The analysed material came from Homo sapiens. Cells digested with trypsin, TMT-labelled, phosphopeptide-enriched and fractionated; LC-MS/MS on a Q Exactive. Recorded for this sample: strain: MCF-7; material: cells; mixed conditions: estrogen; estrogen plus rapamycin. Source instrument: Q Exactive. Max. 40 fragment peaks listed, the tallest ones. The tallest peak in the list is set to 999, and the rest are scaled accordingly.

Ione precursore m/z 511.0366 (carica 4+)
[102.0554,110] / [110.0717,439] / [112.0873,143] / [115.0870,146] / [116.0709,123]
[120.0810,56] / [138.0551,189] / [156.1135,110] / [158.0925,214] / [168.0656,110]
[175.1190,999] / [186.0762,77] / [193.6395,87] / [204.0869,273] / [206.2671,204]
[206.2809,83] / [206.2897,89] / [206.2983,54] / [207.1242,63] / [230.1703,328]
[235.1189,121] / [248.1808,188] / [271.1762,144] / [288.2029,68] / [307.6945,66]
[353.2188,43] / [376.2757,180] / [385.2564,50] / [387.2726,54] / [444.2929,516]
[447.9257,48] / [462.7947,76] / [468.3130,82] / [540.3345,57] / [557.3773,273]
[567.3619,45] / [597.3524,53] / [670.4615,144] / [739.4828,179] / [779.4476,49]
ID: [TMT6plex]-RVEAERPHS[Phospho]LIGVIR
Confidence in the match: 99%
PTMs: a TMT 6/10/11-plex tag on the N-terminus and phosphorylation on S9
Formula: C83[13C]4H151N27[15N]O26P
Mass error: -1.2 ppm
Bonds covered: 8 of 14
Organism: Homo sapiens
Neutral mass: 2040.117 Da
Fragment assignments:
102.0554 → imm. E
110.0717 → imm. H
112.0873 → imm. R-NH3
158.0925 → y1-NH3
175.1190 → y1
193.6395 → b1^2
207.1242 → internal PH-CO
230.1703 → cleaved tag
235.1189 → internal PH
271.1762 → y2-NH3
288.2029 → y2
307.6945 → b3^2
387.2726 → y3
444.2929 → y4
468.3130 → b2-NH3
557.3773 → y5
597.3524 → b3-NH3
670.4615 → y6
739.4828 → y7-H3PO4
779.4476 → y14-H3PO4^2